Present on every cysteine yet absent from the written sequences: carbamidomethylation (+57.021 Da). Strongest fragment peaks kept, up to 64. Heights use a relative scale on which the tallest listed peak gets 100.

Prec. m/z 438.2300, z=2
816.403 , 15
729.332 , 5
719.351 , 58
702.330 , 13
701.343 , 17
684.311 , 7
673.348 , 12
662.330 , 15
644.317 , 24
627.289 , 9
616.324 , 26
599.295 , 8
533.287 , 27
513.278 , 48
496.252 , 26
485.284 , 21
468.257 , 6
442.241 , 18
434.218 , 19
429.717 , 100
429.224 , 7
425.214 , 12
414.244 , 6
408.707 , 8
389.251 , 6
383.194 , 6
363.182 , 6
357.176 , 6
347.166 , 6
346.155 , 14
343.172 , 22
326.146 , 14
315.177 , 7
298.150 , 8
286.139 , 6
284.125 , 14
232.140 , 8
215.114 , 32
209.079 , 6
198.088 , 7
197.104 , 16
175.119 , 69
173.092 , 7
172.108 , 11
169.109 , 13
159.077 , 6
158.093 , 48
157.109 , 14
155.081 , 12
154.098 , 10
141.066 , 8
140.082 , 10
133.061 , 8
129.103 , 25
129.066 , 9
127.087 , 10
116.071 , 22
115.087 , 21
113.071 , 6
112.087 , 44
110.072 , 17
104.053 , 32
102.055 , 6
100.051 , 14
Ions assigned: {"175.12": "y1 +R", "232.14": "y2 +G", "363.18": "y3 +M", "434.22": "y4 +A", "533.29": "y5 +V", "662.33": "y6 +E", "719.35": "y7 +G", "343.17": "b3 +RGE", "442.24": "b4 +V", "513.28": "b5 +A", "644.32": "b6 +M", "701.34": "b7 +G", "157.11": "y1-H2O", "158.09": "y1-NH3", "215.11": "y2-NH3", "346.16": "y3-NH3", "702.33": "y7-NH3", "197.10": "b2-NH3", "326.15": "b3-NH3", "425.21": "b4-NH3", "496.25": "b5-NH3", "627.29": "b6-NH3", "684.31": "b7-NH3", "315.18": "a3", "414.24": "a4", "485.28": "a5", "616.32": "a6", "673.35": "a7", "429.22": "prec-H2O++", "429.72": "prec-NH3++", "286.14": "internal-GEV", "357.18": "internal-GEVA", "102.06": "immonium E", "104.05": "immonium M", "112.09": "immonium R-NH3"}
Proposed peptide: RGEVAMGR
Confidence in the match: 0.99
Lower-ranked matches: none
Calculated monoisotopic mass: 874.4443 Da
Matched intensity: 73%
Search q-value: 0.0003
Neutral mass: 874.445 Da
Order not shown by the fragments: none

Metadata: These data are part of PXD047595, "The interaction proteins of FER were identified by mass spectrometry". Organism(s): Arabidopsis thaliana. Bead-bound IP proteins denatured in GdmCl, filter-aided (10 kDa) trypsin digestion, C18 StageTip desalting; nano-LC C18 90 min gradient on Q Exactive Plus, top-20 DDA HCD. Conditions of this sample: genotype: FER-GFP transgenic; treatment: FER-GFP pull-down. Digest: trypsin. Data were collected with HCD fragmentation on Q Exactive Plus.